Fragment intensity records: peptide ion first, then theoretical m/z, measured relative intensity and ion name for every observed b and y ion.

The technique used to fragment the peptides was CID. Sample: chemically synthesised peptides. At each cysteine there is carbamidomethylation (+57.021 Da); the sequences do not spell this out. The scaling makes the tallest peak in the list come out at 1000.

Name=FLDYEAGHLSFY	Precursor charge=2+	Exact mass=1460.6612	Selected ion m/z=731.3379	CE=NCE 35
# mz,I(rel),annotation
261.1598,126,b2
329.1496,553,y2
362.1767,1,y6(2+)
376.1867,260,b3
416.1816,52,y3
462.2165,2,y8(2+)
467.2087,18,b8(2+)
529.2657,91,y4
539.2500,70,b4
543.7482,20,y9(2+)
567.2667,202,b10(2+)
601.2617,19,y10(2+)
640.8010,627,b11(2+)
657.8037,22,y11(2+)
666.3246,125,y5
668.2926,203,b5
723.3461,60,y6
739.3297,75,b6
794.3832,444,y7
796.3512,40,b7
923.4258,315,y8
933.4101,189,b8
1046.4941,296,b9
1086.4891,253,y9
1133.5262,1000,b10
1201.5160,632,y10
1280.5946,409,b11
1314.6001,18,y11

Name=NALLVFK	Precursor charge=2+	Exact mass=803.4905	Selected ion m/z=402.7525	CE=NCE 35
# mz,I(rel),annotation
147.1128,14,y1
186.0873,280,b2
253.6705,2,y4(2+)
294.1812,79,y2
299.1714,211,b3
310.2125,9,y5(2+)
345.7311,18,y6(2+)
393.2496,300,y3
412.2554,40,b4
506.3337,397,y4
511.3239,28,b5
619.4178,1000,y5
658.3923,19,b6
690.4549,63,y6

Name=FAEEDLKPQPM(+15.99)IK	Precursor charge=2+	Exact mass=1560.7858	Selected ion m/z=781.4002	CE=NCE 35
# mz,I(rel),annotation
219.1128,4,b2
260.1969,16,y2
348.1554,36,b3
365.2018,5,y6(2+)
407.2323,11,y3
417.2056,11,b7(2+)
429.2493,12,y7(2+)
477.1980,50,b4
485.7914,21,y8(2+)
504.2850,309,y4
543.3048,26,y9(2+)
578.2877,7,b10(2+)
592.2249,158,b5
607.8261,105,y10(2+)
632.3436,29,y5
651.8054,21,b11(2+)
672.3474,140,y11(2+)
705.3090,237,b6
708.3474,94,b12(2+)
729.3964,1000,y6
833.4039,91,b7
857.4913,264,y7
930.4567,20,b8
970.5754,244,y8
1058.5153,213,b9
1085.6023,106,y9
1155.5681,8,b10
1214.6449,42,y10
1302.6035,26,b11
1343.6875,18,y11
1414.7246,4,y12
1415.6875,41,b12

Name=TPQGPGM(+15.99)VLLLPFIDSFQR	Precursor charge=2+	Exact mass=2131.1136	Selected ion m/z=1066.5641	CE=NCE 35
# mz,I(rel),annotation
327.1663,9,b3
384.1878,18,b4
450.2459,18,y3
481.2405,22,b5
537.2780,114,y4
538.2620,64,b6
618.3428,13,y10(2+)
652.3049,60,y5
685.2974,27,b7
724.4190,33,y12(2+)
765.3890,43,y6
784.3658,58,b8
826.4474,32,y14(2+)
897.4499,64,b9
903.4846,115,y16(2+)
912.4574,32,y7
967.5139,209,y17(2+)
1009.5101,1000,y8
1010.5339,594,b10
1016.0402,73,y18(2+)
1122.5942,278,y9
1123.6180,288,b11
1220.6708,8,b12
1235.6783,150,y10
1348.7623,117,y11
1367.7391,10,b13
1447.8308,65,y12
1480.8232,22,b14
1594.8662,26,y13
1595.8502,30,b15
1651.8876,3,y14
1682.8822,2,b16
1748.9404,15,y15
1805.9619,23,y16
1934.0204,3,y17
1958.0092,17,b18

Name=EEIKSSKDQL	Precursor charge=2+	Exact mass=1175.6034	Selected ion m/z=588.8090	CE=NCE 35
# mz,I(rel),annotation
259.0925,261,b2
260.1605,121,y2
294.1554,9,b5(2+)
339.1768,6,y6(2+)
372.1765,110,b3
375.1874,66,y3
401.7189,2,b7(2+)
403.2243,182,y7(2+)
459.2324,90,b8(2+)
459.7664,983,y8(2+)
500.2715,44,b4
503.2824,87,y4
523.2617,470,b9(2+)
524.2877,118,y9(2+)
674.3356,124,b6
677.3464,1000,y6
802.4305,128,b7
805.4414,446,y7
917.4575,123,b8
918.5255,314,y8
1045.5160,17,b9
1047.5681,6,y9

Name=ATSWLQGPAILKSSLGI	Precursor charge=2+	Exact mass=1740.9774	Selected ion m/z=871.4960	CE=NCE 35
# mz,I(rel),annotation
260.1241,3,b3
302.2074,52,y3
389.2395,31,y4
446.2034,46,b4
451.2895,20,y9(2+)
476.2715,56,y5
528.3266,20,y11(2+)
559.2875,132,b5
592.3559,28,y12(2+)
604.3665,431,y6
677.3799,52,b13(2+)
687.3461,232,b6
717.4505,854,y7
720.8959,121,b14(2+)
741.9376,274,y14(2+)
744.3675,159,b7
777.4379,668,b15(2+)
785.4536,296,y15(2+)
805.9487,555,b16(2+)
830.5346,239,y8
841.4203,87,b8
901.5717,37,y9
912.4574,124,b9
998.6245,488,y10
1025.5415,394,b10
1055.6459,1000,y11
1138.6255,328,b11
1183.7045,389,y12
1266.7205,119,b12
1296.7886,165,y13
1353.7526,97,b13
1440.7845,182,b14
1482.8679,21,y14
1553.8687,12,b15
1569.8999,8,y15
1610.8900,6,b16

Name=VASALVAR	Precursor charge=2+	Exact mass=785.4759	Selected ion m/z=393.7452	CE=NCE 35
# mz,I(rel),annotation
171.1128,335,b2
175.1190,29,y1
229.6579,12,y4(2+)
246.1561,98,y2
258.1448,58,b3
265.1765,1,y5(2+)
308.6925,77,y6(2+)
329.1819,62,b4
344.2110,9,y7(2+)
345.2245,258,y3
442.2660,146,b5
458.3085,254,y4
529.3456,101,y5
541.3344,53,b6
612.3715,23,b7
616.3777,1000,y6
687.4148,72,y7

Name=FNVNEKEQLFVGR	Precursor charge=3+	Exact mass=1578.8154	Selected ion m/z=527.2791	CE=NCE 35
# mz,I(rel),annotation
166.1080,2,y3(2+)
175.1190,11,y1
232.1404,51,y2
239.6423,29,y4(2+)
262.1186,234,b2
296.1843,20,y5(2+)
331.2088,120,y3
360.2136,14,y6(2+)
361.1870,59,b3
424.7349,12,y7(2+)
431.2087,12,b7(2+)
475.2299,18,b4
478.2773,382,y4
488.7823,70,y8(2+)
495.2380,83,b8(2+)
551.7800,76,b9(2+)
553.3036,98,y9(2+)
591.3613,131,y5
604.2725,54,b5
610.3251,638,y10(2+)
625.3142,29,b10(2+)
659.8593,1000,y11(2+)
674.8484,20,b11(2+)
716.8808,164,y12(2+)
719.4199,16,y6
732.3675,12,b6
848.4625,7,y7
861.4101,20,b7
976.5574,1,y8
989.4687,15,b8
1102.5527,13,b9
1105.6000,1,y9

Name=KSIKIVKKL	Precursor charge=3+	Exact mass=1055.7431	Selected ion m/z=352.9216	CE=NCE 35
# mz,I(rel),annotation
108.5708,1,b2(2+)
132.1019,25,y1
194.6496,1,y3(2+)
216.1343,2,b2
229.1603,6,b4(2+)
244.1838,27,y4(2+)
260.1969,40,y2
285.7023,14,b5(2+)
300.7258,184,y5(2+)
329.2183,13,b3
335.2365,65,b6(2+)
364.7733,33,y6(2+)
388.2918,48,y3
399.2840,64,b7(2+)
421.3153,50,y7(2+)
457.3133,55,b4
464.8313,1000,y8(2+)
487.3603,90,y4
570.3973,3,b5
600.4443,30,y5
669.4658,12,b6
728.5392,12,y6
797.5607,11,b7

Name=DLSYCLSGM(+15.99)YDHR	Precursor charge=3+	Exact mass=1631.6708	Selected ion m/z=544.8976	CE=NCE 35
# mz,I(rel),annotation
156.5926,2,y2(2+)
175.1190,5,y1
214.1060,1,y3(2+)
229.1183,64,b2
312.1779,8,y2
316.1503,18,b3
369.1554,7,y5(2+)
397.6661,4,y6(2+)
427.2048,2,y3
441.1822,19,y7(2+)
479.2137,2,b4
497.7242,25,y8(2+)
577.7395,76,y9(2+)
590.2681,4,y4
639.2443,2,b5
659.2712,175,y10(2+)
702.7872,1000,y11(2+)
752.3284,1,b6
794.3250,1,y6
839.3604,2,b7
881.3571,1,y7
896.3818,1,b8
994.4411,1,y8
1043.4172,1,b9
1321.5076,1,b11

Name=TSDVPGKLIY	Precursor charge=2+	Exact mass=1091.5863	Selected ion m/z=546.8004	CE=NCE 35
# mz,I(rel),annotation
182.0812,188,y1
189.0870,28,b2
295.1652,37,y2
297.1865,27,y5(2+)
304.1139,191,b3
343.1794,1,b7(2+)
345.7129,8,y6(2+)
395.2471,2,y7(2+)
399.7214,33,b8(2+)
403.1823,469,b4
408.2493,14,y3
456.2635,190,b9(2+)
496.2766,4,y9(2+)
500.2351,20,b5
536.3442,8,y4
557.2566,2,b6
593.3657,25,y5
685.3515,29,b7
690.4185,1000,y6
789.4869,45,y7
798.4356,143,b8
904.5139,87,y8
911.5197,555,b9
991.5459,3,y9

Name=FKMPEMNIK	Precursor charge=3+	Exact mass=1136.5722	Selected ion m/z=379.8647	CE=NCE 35
# mz,I(rel),annotation
147.1128,32,y1
204.1092,19,b3(2+)
252.6356,7,b4(2+)
253.1438,89,y4(2+)
260.1969,53,y2
276.1707,89,b2
317.1569,457,b5(2+)
366.1915,149,y6(2+)
374.2398,1000,y3
407.2112,89,b3
431.7117,200,y7(2+)
439.6986,30,b7(2+)
495.7592,452,y8(2+)
496.2406,285,b8(2+)
504.2639,52,b4
505.2803,622,y4
633.3065,95,b5
634.3229,74,y5
731.3756,67,y6
764.3470,2,b6
862.4161,14,y7
878.3899,12,b7

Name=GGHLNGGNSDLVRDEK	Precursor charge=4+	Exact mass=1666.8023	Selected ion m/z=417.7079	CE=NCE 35
# mz,I(rel),annotation
147.1128,28,y1
183.0993,9,y4(3+)
183.1002,9,b4(2+)
196.0948,2,y3(2+)
216.1221,9,y5(3+)
240.1217,102,b5(2+)
252.1091,32,b3
274.1454,24,y4(2+)
276.1554,422,y2
292.1591,12,y7(3+)
297.1432,81,b7(2+)
321.1698,94,y8(3+)
323.6796,82,y5(2+)
354.1646,157,b8(2+)
359.1841,127,y9(3+)
365.1932,64,b4
378.1913,68,y10(3+)
380.2216,214,y6(2+)
397.1984,176,y11(3+)
397.6806,176,b9(2+)
426.5497,14,b13(3+)
435.2127,39,y12(3+)
437.7351,318,y7(2+)
455.1941,40,b10(2+)
464.8920,382,b14(3+)
479.2361,94,b5
481.2511,822,y8(2+)
511.7361,39,b11(2+)
518.5938,76,y14(3+)
536.2576,51,b6
537.6009,47,y15(3+)
538.2725,1000,y9(2+)
547.2834,20,y4
561.2703,236,b12(2+)
566.7833,164,y10(2+)
593.2791,77,b7
595.2940,112,y11(2+)
639.3209,6,b13(2+)
646.3519,5,y5
652.3155,64,y12(2+)
696.8344,6,b14(2+)
707.3220,25,b8
759.4359,2,y6
777.3870,2,y14(2+)
794.3540,1,b9
874.4629,1,y7

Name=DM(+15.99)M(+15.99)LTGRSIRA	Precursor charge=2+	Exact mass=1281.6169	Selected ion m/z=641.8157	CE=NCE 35
# mz,I(rel),annotation
246.1561,12,y2
263.0696,16,b2
330.2010,16,y6(2+)
359.2401,15,y3
380.7249,3,y7(2+)
410.1050,21,b3
419.1833,5,b7(2+)
437.2669,21,y8(2+)
446.2722,39,y4
510.7846,49,y9(2+)
519.2413,19,b9(2+)
523.1891,26,b4
584.3022,1000,y10(2+)
597.2919,192,b10(2+)
624.2368,227,b5
659.3947,10,y6
681.2582,4,b6
760.4424,8,y7
837.3593,19,b7
873.5265,6,y8
924.3914,10,b8
1020.5619,8,y9
1037.4755,21,b9
1193.5765,1,b10